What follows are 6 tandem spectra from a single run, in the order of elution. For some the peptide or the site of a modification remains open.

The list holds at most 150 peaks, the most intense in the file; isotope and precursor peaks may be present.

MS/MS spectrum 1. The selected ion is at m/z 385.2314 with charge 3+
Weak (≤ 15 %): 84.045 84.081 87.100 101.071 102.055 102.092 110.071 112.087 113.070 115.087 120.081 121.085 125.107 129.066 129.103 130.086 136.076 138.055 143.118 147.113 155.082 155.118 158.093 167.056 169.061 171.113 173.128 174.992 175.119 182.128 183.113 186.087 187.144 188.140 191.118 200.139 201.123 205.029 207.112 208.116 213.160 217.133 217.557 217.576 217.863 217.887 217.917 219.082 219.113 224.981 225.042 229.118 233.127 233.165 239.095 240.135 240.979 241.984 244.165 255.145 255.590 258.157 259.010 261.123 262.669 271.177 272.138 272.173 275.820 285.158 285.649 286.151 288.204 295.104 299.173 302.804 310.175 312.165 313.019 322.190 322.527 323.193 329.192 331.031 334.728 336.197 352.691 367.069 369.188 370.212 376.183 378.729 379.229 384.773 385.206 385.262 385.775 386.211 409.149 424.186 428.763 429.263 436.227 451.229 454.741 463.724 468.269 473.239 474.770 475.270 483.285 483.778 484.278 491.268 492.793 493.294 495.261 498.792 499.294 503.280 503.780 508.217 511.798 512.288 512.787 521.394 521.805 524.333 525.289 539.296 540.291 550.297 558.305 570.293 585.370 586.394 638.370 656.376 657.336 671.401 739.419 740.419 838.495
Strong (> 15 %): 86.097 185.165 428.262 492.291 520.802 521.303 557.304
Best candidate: LGQVTLRNPR
Confidence: 0.95
Other possibilities: none in contention
Theoretical neutral mass: 1152.6727 Da; Precursor error: -0.3 ppm; Protein match: Kinesin-like protein KIF3C (Kif3c, O35066); Taxon: Mus musculus
Annotated peaks: 84.045 is imm(Q-NH3), 86.097 is imm(L/I), 87.100 is imm(L/I) 13C, 101.071 is imm(Q), 112.087 is imm(R-NH3), 143.118 is a2, 158.093 is y1-NH3, 171.113 is b2, 173.128 is VT-CO internal, 175.119 is y1, 183.113 is VT-H2O internal, 186.087 is GQ internal, 201.123 is VT internal, 255.145 is y2-NH3, 271.177 is a3, 272.173 is y2, 285.158 is GQV internal, 299.173 is b3, 369.188 is y3-NH3, 370.212 is y6-NH3²⁺, 378.729 is y6²⁺, 379.229 is y6²⁺ 13C, 428.262 is y7²⁺, 428.763 is y7²⁺ 13C, 429.263 is y7²⁺ 13C2, 483.285 is y8-H2O²⁺, 483.778 is y8-NH3²⁺, 484.278 is y8-NH3²⁺ 13C, 492.291 is y8²⁺, 492.793 is y8²⁺ 13C, 493.294 is y8²⁺ 13C2, 511.798 is y9-H2O²⁺, 512.288 is y9-NH3²⁺, 512.787 is y9-NH3²⁺ 13C, 520.802 is y9²⁺, 521.303 is y9²⁺ 13C, 521.805 is y9²⁺ 13C2, 525.289 is y4-NH3, 638.370 is y5-NH3, 739.419 is y6-NH3, 740.419 is y6-NH3 13C, 838.495 is y7-NH3

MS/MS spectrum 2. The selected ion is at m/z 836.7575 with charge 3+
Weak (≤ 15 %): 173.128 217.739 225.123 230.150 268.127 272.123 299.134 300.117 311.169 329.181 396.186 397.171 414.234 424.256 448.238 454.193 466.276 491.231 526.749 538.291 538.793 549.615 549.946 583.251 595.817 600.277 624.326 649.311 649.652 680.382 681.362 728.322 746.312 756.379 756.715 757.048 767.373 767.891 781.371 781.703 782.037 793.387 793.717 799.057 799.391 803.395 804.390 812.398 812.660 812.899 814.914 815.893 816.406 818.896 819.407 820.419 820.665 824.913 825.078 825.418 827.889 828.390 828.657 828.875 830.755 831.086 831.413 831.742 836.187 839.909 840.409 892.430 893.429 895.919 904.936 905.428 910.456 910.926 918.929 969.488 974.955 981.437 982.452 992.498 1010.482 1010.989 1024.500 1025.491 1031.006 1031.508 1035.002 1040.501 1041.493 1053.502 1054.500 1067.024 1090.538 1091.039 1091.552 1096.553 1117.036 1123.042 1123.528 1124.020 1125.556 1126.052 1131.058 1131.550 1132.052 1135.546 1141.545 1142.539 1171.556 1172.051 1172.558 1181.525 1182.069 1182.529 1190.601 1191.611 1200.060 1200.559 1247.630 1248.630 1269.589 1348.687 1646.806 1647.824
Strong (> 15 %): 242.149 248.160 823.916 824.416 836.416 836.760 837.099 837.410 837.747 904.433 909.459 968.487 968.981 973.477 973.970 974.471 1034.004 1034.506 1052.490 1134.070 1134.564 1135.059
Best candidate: LQSLMKENSTATEIRQTEAETK
Confidence: 0.99
Other possibilities: none in contention
Theoretical neutral mass: 2507.2537 Da; Precursor error: -1.2 ppm; Protein match: MAP3K12-binding inhibitory protein 1 (Mbip, Q99LQ1); Taxon: Mus musculus
Annotated peaks: 225.123 is b2-NH3, 230.150 is y2-H2O, 242.149 is b2, 248.160 is y2, 311.169 is b3-H2O, 329.181 is b3, 424.256 is b4-H2O, 448.238 is y4, 538.291 is y9²⁺, 538.793 is y9²⁺ 13C, 756.379 is y20³⁺, 756.715 is y20³⁺ 13C, 757.048 is y20³⁺ 13C2, 799.057 is y21³⁺, 799.391 is y21³⁺ 13C, 830.755 is precursor-H2O³⁺, 831.086 is precursor-H2O³⁺ 13C, 831.413 is precursor-H2O³⁺ 13C2, 831.742 is precursor-H2O³⁺ 13C3, 836.760 is precursor³⁺, 837.099 is precursor³⁺ 13C, 839.909 is y15²⁺, 840.409 is y15²⁺ 13C, 895.919 is y16-NH3²⁺, 904.433 is y16²⁺, 904.936 is y16²⁺ 13C, 968.487 is y17²⁺, 968.981 is y17²⁺ 13C, 969.488 is y17²⁺ 13C2, 1031.006 is b18²⁺, 1031.508 is b18²⁺ 13C, 1034.004 is y18²⁺, 1034.506 is y18²⁺ 13C, 1035.002 is y18²⁺ 13C2, 1090.538 is y19²⁺, 1091.039 is y19²⁺ 13C, 1125.556 is y20-NH3²⁺, 1126.052 is y20-NH3²⁺ 13C, 1131.058 is b20²⁺, 1131.550 is b20²⁺ 13C, 1132.052 is b20²⁺ 13C2, 1134.070 is y20²⁺, 1134.564 is y20²⁺ 13C, 1135.059 is y20²⁺ 13C2

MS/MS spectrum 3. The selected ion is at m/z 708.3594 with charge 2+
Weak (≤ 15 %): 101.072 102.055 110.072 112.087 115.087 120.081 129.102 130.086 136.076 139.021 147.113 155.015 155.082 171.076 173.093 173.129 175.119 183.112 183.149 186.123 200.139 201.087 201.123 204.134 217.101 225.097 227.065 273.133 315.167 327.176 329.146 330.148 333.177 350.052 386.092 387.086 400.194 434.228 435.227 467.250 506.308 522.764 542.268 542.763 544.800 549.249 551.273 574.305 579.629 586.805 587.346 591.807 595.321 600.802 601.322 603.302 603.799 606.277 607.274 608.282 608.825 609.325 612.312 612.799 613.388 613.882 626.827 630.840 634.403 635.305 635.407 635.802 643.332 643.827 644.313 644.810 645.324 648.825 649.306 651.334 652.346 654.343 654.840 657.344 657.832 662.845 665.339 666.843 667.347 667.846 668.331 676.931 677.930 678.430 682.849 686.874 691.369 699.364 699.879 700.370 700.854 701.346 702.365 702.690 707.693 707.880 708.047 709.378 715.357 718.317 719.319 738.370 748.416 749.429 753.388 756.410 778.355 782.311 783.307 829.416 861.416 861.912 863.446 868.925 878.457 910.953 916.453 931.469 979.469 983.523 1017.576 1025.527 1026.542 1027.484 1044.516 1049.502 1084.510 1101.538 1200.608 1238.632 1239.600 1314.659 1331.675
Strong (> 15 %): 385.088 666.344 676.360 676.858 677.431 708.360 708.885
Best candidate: SM[+15.9949]RFEDFLARK
Confidence: 0.90
Other possibilities: none in contention
Theoretical neutral mass: 1414.7027 Da; Precursor error: +1.1 ppm; Protein match: 2-oxoglutarate dehydrogenase-like, mitochondrial (Ogdhl, E9Q7L0); Taxon: Mus musculus
Annotated peaks: 102.055 is imm(E), 112.087 is imm(R-NH3), 120.081 is imm(F), 129.102 is y1-H2O, 130.086 is y1-NH3, 147.113 is y1, 171.076 is b2-CH4SO, 327.176 is b3-CH4SO, 634.403 is y5, 635.305 is b10²⁺, 635.407 is y5 13C, 635.802 is b10²⁺ 13C, 676.360 is precursor-CH4SO²⁺, 676.858 is precursor-CH4SO²⁺ 13C, 708.360 is precursor²⁺, 718.317 is b6-CH4SO, 719.319 is b6-CH4SO 13C, 749.429 is y6, 782.311 is b6, 783.307 is b6 13C, 878.457 is y7, 1025.527 is y8, 1049.502 is b9-CH4SO

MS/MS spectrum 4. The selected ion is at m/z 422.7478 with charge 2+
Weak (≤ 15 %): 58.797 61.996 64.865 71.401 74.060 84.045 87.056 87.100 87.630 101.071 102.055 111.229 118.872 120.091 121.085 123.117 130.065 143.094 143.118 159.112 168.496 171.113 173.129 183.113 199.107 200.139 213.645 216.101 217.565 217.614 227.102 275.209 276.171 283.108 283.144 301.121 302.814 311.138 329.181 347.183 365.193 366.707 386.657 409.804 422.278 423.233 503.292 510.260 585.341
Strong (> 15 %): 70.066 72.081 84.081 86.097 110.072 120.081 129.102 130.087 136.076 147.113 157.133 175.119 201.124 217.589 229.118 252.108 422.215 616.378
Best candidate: VELSQLR
Confidence: 0.25
Other possibilities: DLIERAK [0.10]
Different peptides fit this precursor.
Annotated peaks, taking the likeliest candidate: 72.081 is imm(V), 84.045 is imm(E-H2O), 86.097 is imm(L/I), 87.100 is imm(L/I) 13C, 101.071 is imm(Q), 102.055 is imm(E), 175.119 is y1, 201.124 is a2, 229.118 is b2, 329.181 is LSQ internal, 503.292 is y4, 616.378 is y5

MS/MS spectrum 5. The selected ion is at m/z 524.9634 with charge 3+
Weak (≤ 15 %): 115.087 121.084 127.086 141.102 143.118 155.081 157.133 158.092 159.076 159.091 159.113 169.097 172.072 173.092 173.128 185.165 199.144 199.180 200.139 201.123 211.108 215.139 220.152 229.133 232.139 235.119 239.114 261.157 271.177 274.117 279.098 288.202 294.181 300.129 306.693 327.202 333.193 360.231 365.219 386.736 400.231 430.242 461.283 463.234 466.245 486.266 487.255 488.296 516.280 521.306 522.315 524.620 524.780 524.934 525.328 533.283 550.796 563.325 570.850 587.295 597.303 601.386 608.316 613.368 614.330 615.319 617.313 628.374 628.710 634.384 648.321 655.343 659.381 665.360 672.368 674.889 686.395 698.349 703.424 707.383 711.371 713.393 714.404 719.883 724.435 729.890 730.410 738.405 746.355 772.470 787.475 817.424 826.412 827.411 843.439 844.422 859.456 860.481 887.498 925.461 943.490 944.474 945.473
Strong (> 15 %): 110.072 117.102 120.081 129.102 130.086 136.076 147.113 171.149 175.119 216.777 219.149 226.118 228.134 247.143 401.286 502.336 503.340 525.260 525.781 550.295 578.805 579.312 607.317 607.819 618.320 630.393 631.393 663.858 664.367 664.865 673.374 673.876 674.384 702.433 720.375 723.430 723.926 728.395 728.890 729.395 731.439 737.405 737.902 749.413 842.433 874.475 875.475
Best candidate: VQTRLDETQTLLR
Confidence: 0.99
Other possibilities: none in contention
Theoretical neutral mass: 1571.8631 Da; Precursor error: +3.3 ppm; Protein match: Dynactin subunit 1 (Dctn1, O08788); Taxon: Mus musculus
Annotated peaks: 158.092 is y1-NH3, 175.119 is y1, 200.139 is a2, 211.108 is b2-NH3, 228.134 is b2, 271.177 is y2-NH3, 288.202 is y2, 306.693 is y5-H2O²⁺, 401.286 is y3, 486.266 is TRLD internal, 502.336 is y4, 503.340 is y4 13C, 613.368 is y5-NH3, 630.393 is y5, 631.393 is y5 13C, 664.367 is y11-H2O²⁺, 664.865 is y11-H2O²⁺ 13C, 665.360 is y11-H2O²⁺ 13C2, 673.374 is y11²⁺, 673.876 is y11²⁺ 13C, 713.393 is b6, 728.395 is y12-H2O²⁺, 728.890 is y12-NH3²⁺, 729.395 is y12-NH3²⁺ 13C, 729.890 is y12-NH3²⁺ 13C2, 731.439 is y6, 737.405 is y12²⁺, 737.902 is y12²⁺ 13C, 738.405 is y12²⁺ 13C2, 842.433 is b7, 843.439 is b7 13C, 860.481 is y7, 943.490 is b8
Probable co-eluting peptide: NGQDLGVAFK [z=2] - 147.113 is y1, 172.072 is b2, 294.181 is y2, 300.129 is b3, 365.219 is y3, 521.306 is y5, 749.413 is y7

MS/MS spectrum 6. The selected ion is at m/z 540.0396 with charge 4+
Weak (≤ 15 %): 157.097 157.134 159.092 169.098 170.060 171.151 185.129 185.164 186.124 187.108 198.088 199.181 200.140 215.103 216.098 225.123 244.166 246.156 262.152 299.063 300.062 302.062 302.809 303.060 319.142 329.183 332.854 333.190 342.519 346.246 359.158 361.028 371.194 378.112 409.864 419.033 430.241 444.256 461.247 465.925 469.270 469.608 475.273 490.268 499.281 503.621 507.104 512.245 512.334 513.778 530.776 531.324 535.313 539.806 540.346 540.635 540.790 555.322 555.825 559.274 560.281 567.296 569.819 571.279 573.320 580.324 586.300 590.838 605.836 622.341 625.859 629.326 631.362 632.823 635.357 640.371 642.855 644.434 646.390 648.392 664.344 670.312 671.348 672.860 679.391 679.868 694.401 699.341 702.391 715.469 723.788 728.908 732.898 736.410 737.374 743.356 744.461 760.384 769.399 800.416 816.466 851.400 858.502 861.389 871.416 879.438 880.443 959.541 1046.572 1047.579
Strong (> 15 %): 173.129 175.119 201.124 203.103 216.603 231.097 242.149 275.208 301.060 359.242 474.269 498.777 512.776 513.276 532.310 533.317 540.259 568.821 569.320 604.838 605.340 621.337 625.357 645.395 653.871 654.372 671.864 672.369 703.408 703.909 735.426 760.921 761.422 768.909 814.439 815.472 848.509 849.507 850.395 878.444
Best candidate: GLFRRGEAHLAVNDFDLAR
Confidence: 0.99
Other possibilities: none in contention
Theoretical neutral mass: 2156.1239 Da; Precursor error: +2.5 ppm; Protein match: Peptidyl-prolyl cis-trans isomerase FKBP4 (Fkbp4, P30416); Taxon: Mus musculus
Annotated peaks: 175.119 is y1, 246.156 is y2, 359.242 is y3, 474.269 is y4, 475.273 is y4 13C, 512.776 is b9²⁺, 513.276 is b9²⁺ 13C, 513.778 is b9²⁺ 13C2, 567.296 is y10²⁺, 569.320 is b10²⁺, 569.819 is b10²⁺ 13C, 604.838 is b11²⁺, 605.340 is b11²⁺ 13C, 605.836 is b11²⁺ 13C2, 621.337 is y5, 622.341 is y5 13C, 671.348 is y12²⁺, 702.391 is b13-H2O²⁺, 768.909 is b14²⁺

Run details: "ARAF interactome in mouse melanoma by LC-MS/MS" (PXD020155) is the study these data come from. In terms of species, the sample is from Mus musculus. Experimental condition: strain: NRAS-mutated mouse melanoma cells; material: cultured melanoma cells; medium: HAM F-12 with 10% fetal bovine serum; extract: anti-ARAF immunoprecipitation, on-bead tryptic digest. Proteins were subjected to digestion with trypsin. Fragmentation by HCD; spectra measured on Q Exactive HF-X.